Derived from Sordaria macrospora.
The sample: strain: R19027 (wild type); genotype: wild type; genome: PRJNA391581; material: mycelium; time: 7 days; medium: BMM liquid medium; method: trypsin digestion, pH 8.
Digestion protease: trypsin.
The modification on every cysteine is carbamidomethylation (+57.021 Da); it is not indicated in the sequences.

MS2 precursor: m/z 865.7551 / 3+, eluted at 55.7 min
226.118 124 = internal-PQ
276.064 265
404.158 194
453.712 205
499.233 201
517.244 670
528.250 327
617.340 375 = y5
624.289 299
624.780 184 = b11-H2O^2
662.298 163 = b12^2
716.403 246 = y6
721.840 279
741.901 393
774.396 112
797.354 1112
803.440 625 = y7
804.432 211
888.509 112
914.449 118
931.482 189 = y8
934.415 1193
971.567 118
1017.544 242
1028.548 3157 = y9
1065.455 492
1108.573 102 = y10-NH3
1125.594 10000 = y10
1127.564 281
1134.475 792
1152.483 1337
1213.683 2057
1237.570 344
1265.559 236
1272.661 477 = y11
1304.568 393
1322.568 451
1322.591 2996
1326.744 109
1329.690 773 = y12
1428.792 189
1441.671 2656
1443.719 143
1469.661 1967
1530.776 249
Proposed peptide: [Carbamyl]-SNQRPGDHMSLGFPPQSVSLQNR
Estimated confidence: 30%
Alternative assignments: something else (70%)